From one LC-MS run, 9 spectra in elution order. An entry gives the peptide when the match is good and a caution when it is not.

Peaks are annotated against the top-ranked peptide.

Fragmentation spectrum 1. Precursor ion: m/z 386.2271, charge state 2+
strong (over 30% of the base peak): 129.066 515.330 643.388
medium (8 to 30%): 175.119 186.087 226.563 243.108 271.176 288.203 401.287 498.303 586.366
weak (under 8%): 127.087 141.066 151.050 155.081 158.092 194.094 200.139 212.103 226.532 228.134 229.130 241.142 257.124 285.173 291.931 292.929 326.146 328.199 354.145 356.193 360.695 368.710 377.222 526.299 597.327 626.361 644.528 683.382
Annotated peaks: 175.12 -> y1 +R | 288.20 -> y2 +L | 401.29 -> y3 +I | 515.33 -> y4 +N | 586.37 -> y5 +A | 643.39 -> y6 +G | 129.07 -> b2 +GA | 186.09 -> b3 +G | 257.12 -> b4 +A | 271.18 -> y2-NH3 | 498.30 -> y4-NH3 | 285.17 -> y5-NH3^2 | 626.36 -> y6-NH3 | 354.15 -> b5-NH3 | 158.09 -> a3 | 229.13 -> a4 | 377.22 -> p-H2O^2 | 200.14 -> int(NI-CO) | 228.13 -> int(NI) | 243.11 -> int(GAN) | 356.19 -> int(GANI)
Likeliest peptide: GAGANILR - 45% or GAGANIIR - 45%
The I/L forms fit the peaks equally well.
Neutral mass: 770.440 Da

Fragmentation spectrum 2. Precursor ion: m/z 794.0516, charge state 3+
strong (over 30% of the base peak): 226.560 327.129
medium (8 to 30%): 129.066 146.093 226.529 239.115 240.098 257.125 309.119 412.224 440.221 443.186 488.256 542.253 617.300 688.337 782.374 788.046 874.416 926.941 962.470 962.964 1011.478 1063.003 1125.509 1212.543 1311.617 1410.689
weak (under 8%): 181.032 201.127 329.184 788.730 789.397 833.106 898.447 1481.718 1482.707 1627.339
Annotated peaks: 488.26 -> y6 | 617.30 -> y7 +E | 688.34 -> y8 +A | 874.42 -> y9 +W | 1011.48 -> y10 +H | 1125.51 -> y11 +N | 1212.54 -> y12 +S | 1311.62 -> y13 +V | 1410.69 -> y14 +V | 1481.72 -> y15 +A | 926.94 -> y20^2 | 962.47 -> y21^2 +A | 257.13 -> b2 +QQ | 239.12 -> b2-H2O | 240.10 -> b2-NH3 | 327.13 -> b3-NH3 | 788.05 -> p-H2O^3 | 129.07 -> int(AG) | 329.18 -> int(QSL) | 962.96 -> y21^2+i
Likeliest peptide: QQSLAGGADAAVVSNHWAEGGAGAR - 99%
Mass error: +0.6 ppm
Backbone bonds with an ion: 13 of 24
Neutral mass: 2379.133 Da
Order taken from the database: S3-L4, G6-A10, G20-R25

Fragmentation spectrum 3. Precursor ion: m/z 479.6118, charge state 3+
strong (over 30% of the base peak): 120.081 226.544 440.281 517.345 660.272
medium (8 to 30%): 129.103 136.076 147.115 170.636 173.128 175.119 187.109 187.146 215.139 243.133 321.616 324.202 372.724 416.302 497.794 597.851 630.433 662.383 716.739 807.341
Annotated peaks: 175.12 -> y1 +R | 440.28 -> y8^2 | 497.79 -> y9^2 +D | 597.85 -> y11^2 +SL | 243.13 -> b2 +IE | 215.14 -> a2
Likeliest peptide: IESLDPALIRPGR - 90%
Mass error: -0.8 ppm
Backbone bonds with an ion: 4 of 12
Neutral mass: 1435.814 Da
Order taken from the database: I1-E2, S3-L4, P6-G12
Apparently also in the isolation window: RWDSDFLTLRK, 3+, precursor 479.59. Ions: 147.12 -> y1 | 416.30 -> y3 | 517.35 -> y4 | 630.43 -> y5 | 660.27 -> b5 | 807.34 -> b6

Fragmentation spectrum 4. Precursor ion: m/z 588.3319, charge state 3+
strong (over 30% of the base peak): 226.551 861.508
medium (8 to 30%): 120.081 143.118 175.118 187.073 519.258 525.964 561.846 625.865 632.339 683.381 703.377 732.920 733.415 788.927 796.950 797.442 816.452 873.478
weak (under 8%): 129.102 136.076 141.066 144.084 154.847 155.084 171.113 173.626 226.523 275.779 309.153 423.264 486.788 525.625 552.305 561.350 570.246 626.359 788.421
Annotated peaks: 175.12 -> y1 +R | 561.35 -> y10^2 | 625.87 -> y11^2 +E | 683.38 -> y12^2 +D | 732.92 -> y13^2 +V | 796.95 -> y14^2 +Q | 171.11 -> b2 +AV | 788.42 -> y14-NH3^2 | 143.12 -> a2 | 733.42 -> y13^2+i | 788.93 -> y14-NH3^2+i
Likeliest peptide: AVQVDEPALREGLPLR - 90%
Mass error: +0.1 ppm
Backbone bonds with an ion: 6 of 15
Neutral mass: 1761.974 Da
Order taken from the database: A1-V2, P7-L15

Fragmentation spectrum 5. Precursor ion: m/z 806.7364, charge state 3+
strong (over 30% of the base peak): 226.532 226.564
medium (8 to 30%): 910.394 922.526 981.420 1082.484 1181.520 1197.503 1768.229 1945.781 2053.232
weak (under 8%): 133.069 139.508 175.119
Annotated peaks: 175.12 -> y1 +R | 910.39 -> y7 | 981.42 -> y8 +A | 1082.48 -> y9 +T | 1197.50 -> y10 +D | 922.53 -> b9
Likeliest peptide: LDGKPVQLALWDTAGQEEYER - 90%
Mass error: +0.4 ppm
Backbone bonds with an ion: 6 of 20
Neutral mass: 2417.187 Da
Order taken from the database: L1-A9, L10-W11, G15-E20

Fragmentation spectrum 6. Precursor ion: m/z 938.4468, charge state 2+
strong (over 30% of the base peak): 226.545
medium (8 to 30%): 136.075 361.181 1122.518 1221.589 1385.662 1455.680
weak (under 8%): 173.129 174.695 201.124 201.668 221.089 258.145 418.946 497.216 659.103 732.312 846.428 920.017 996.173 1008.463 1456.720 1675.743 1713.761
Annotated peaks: 361.18 -> y3 +GER | 1008.46 -> y9 | 1122.52 -> y10 +N | 1221.59 -> y11 +V | 1455.68 -> y13 +AY | 1675.74 -> y15 +GY | 201.12 -> b2 +SL | 258.15 -> b3 +G | 173.13 -> a2 | 136.08 -> Imm-Y
Likeliest peptide: SLGYAYVNYLNAADGER - 90%
Mass error: -0.4 ppm
Backbone bonds with an ion: 7 of 16
Neutral mass: 1874.879 Da
Order taken from the database: S1-L2, A5-Y6, Y9-D14, G15-R17

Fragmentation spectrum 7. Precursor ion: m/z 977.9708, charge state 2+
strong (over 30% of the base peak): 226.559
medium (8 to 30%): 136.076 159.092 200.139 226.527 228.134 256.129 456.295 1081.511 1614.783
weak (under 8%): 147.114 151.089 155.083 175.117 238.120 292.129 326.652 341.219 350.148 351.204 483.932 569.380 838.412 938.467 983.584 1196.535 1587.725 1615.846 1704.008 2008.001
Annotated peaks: 147.11 -> y1 +K | 1081.51 -> y9 | 1196.54 -> y10 +D | 155.08 -> b2 +GP | 256.13 -> b3 +T | 238.12 -> b3-H2O | 351.20 -> b4-H2O | 228.13 -> a3 | 136.08 -> Imm-Y | 159.09 -> Imm-W
Likeliest peptide: GPTLYQVDPSGSYWAWK - 90%
Mass error: +0.5 ppm
Backbone bonds with an ion: 5 of 16
Neutral mass: 1953.927 Da
Order taken from the database: G1-P2, L4-V7, P9-W16

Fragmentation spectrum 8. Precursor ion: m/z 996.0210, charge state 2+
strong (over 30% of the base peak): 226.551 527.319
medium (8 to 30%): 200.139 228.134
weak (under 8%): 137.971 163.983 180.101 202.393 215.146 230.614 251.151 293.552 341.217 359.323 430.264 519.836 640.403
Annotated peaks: 430.26 -> y4 | 527.32 -> y5 +P | 640.40 -> y6 +L | 228.13 -> b2 +NI | 341.22 -> b3 +I | 200.14 -> a2
Likeliest peptide: NIIM(+15.99)LTC(+57.02)DAFGVLPPVSK - 90%
Mass error: +0.3 ppm
Backbone bonds with an ion: 5 of 17
Neutral mass: 1990.027 Da
Order taken from the database: N1-I2, M4-V12, P15-K18

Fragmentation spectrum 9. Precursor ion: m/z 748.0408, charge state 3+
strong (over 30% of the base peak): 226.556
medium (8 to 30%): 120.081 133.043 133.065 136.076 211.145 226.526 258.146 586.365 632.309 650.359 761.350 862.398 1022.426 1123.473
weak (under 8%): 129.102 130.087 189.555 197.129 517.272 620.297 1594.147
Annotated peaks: 517.27 -> y5 | 632.31 -> y6 +D | 761.35 -> y7 +E | 862.40 -> y8 +T | 1022.43 -> y9 +C(+57.02) | 1123.47 -> y10 +T | 197.13 -> b2 +VP | 586.37 -> b5 +ILY | 129.10 -> y1-H2O | 130.09 -> y1-NH3 | 258.15 -> y2-NH3 | 650.36 -> int(PILYY) | 133.04 -> Imm-C(cam) | 136.08 -> Imm-Y
Likeliest peptide: VPILYYLSGLTC(+57.02)TEDNGAQK - 90%
Mass error: +0.8 ppm
Backbone bonds with an ion: 8 of 19
Neutral mass: 2241.101 Da
Order taken from the database: V1-P2, I3-Y5, Y6-L10, N16-K20

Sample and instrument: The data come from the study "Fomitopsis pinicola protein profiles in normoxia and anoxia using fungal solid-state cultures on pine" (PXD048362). The material is from Fomitopsis pinicola. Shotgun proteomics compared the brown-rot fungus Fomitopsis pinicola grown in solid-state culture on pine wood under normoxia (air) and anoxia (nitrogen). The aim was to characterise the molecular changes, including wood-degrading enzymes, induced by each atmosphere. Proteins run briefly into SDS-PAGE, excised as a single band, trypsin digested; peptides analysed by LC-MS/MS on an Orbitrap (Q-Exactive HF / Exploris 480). Proteins were proteolysed with trypsin. The peptides were measured on Orbitrap Exploris 480.